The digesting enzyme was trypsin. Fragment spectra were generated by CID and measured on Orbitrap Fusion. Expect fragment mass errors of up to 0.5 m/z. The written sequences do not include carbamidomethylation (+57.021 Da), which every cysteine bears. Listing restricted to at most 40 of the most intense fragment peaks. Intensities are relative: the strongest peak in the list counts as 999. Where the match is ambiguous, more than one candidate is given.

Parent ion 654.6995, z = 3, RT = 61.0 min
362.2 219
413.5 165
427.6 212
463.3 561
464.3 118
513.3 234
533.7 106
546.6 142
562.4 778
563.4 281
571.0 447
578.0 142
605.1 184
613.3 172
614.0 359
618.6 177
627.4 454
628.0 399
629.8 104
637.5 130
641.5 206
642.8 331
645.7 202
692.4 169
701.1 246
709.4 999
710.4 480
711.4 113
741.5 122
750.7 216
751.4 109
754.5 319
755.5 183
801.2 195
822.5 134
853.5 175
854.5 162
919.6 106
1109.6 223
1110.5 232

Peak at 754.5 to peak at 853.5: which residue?
Here the gap is 99.0, a match for valine (V) with its residue mass of 99.1.

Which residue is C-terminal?
Lysine (K).

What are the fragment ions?
362.2 y3
427.6 b8++
463.3 y4
464.3 y4 isotope
513.3 b5 or b10++
562.4 y5
563.4 y5 isotope
571.0 b11++
605.1 y11++
618.6 b12-H2O++
627.4 b12++
641.5 b6
701.1 b13++
709.4 y6
710.4 y6 isotope
741.5 b14-H2O++
750.7 b14++
754.5 b7
755.5 b7 isotope
801.2 b15++
822.5 y7
853.5 b8
919.6 y8-H2O
1109.6 y10

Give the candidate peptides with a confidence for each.
LGDKVQLVGDDLFVTNTK
Match probability: 0.99
Competing matches: -

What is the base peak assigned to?
It is y6 at m/z 709.4: the last 6 residues (FVTNTK), charge 1+.

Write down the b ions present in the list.
b6, b7, b8, b11, b12, b13, b14 and b15.

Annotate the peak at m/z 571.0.
It is b11++ at m/z 571.0: the first 11 residues (LGDKVQLVGDD), charge 2+.